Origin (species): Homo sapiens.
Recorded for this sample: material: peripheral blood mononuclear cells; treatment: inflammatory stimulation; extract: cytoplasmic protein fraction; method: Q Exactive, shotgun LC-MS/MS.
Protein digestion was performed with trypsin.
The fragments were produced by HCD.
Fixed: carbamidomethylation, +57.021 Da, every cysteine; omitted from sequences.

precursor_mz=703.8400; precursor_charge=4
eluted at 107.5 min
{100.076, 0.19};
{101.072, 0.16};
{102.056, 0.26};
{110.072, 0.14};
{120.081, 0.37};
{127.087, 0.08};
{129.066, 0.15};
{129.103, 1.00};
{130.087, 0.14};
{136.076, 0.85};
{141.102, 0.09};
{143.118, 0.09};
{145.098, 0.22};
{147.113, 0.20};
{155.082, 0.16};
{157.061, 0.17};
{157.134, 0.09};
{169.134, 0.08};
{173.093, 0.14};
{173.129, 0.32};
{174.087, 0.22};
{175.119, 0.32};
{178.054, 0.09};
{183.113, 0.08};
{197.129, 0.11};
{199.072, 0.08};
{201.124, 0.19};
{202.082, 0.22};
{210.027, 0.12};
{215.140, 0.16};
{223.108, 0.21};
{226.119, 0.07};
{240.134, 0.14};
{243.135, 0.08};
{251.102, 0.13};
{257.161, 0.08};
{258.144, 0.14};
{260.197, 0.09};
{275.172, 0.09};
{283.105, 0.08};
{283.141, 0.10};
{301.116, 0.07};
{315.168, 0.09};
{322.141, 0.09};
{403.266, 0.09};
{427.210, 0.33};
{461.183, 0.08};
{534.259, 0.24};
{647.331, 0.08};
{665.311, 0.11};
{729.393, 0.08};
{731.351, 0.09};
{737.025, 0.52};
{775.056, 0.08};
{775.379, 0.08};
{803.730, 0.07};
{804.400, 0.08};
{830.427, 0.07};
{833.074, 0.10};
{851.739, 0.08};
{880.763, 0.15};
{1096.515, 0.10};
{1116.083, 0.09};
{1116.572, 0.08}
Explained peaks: y1 +R = 175.119 | y6(2+) = 427.210 | y8(2+) +VD = 534.259 | y10(2+) +FD = 665.311 | y18(3+) = 737.025 | y20(3+) +SL = 803.730 | y23(3+) +SGS = 880.763 | b2 +AT = 173.093 | y18-NH3(2+) = 1096.515 | b2-H2O = 155.082 | a2 = 145.098 | Q immonium = 101.072 | F immonium = 120.081 | Y immonium = 136.076
Peptide call: ATSGSSLPVGINRQDFDVDCYAQRR - strong, 90%
Mods: only the fixed ones
Monoisotopic mass: 2811.3358 Da
Bonds covered: 7 of 24
Protein: Rap guanine nucleotide exchange factor 1 (RAPGEF1, Q13905)
Location: 309-333